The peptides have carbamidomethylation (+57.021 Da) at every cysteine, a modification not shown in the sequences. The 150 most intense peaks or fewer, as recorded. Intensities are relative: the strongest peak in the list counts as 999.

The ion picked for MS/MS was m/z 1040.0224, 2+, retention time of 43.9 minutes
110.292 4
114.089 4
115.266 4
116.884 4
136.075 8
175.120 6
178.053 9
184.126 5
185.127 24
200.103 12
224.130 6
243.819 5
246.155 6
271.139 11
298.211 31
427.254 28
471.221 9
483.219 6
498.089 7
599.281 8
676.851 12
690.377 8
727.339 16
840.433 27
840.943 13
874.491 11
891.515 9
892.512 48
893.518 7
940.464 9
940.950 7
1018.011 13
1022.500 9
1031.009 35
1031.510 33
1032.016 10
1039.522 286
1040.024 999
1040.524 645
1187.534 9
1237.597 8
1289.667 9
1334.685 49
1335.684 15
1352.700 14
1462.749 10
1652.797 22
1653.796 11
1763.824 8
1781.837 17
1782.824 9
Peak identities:
185.127,y1 +R[+10.0083]
298.211,y2 +L
427.254,y3 +E
892.512,y7
1352.700,y11
676.851,y11(2+)
840.433,y14(2+) +AQQ
940.464,y16(2+) +AE
200.103,b2 +AQ
271.139,b3 +A
471.221,b5 +EA
599.281,b6 +Q
727.339,b7 +Q
1187.534,b11
1652.797,b15
1781.837,b16 +E
690.377,y5-H2O
874.491,y7-H2O
1334.685,y11-H2O
1462.749,y12-H2O
1763.824,b16-H2O
1031.009,prec-H2O(2+)
1040.024,prec(2+)
840.943,y14(2+) isotope
893.518,y7 isotope
1031.510,prec-H2O(2+) isotope
1032.016,prec-H2O(2+) 2nd isotope
1040.524,prec(2+) isotope
1335.684,y11-H2O isotope
1653.796,b15 isotope
Candidate: AQAEAQQPTFDALR[+10.0083]DELR[+10.0083] (very high, 99%)
Modified residues: a heavy SILAC label on R14 and a heavy SILAC label on R18 | Chemical formula: C75[13C]12H139N19[15N]8O31 | From protein: Plectin (PLEC, Q15149) | Organism: Homo sapiens | Observed mass: 2078.030 Da | Residues whose order the peaks leave open: A1-Q2, P8-D11, A12-D15

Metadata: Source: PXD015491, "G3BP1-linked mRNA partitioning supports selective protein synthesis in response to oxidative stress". Sample species: Homo sapiens. Recorded for this sample: strain: PC-3; material: cells; extract: streptavidin pull-down of APEX-biotinylated proteins; silac mix: light empty-vector APEX control and heavy APEX-G3BP1. Enzyme: trypsin. The instrument in this experiment was Orbitrap Fusion Lumos; ions were fragmented by HCD.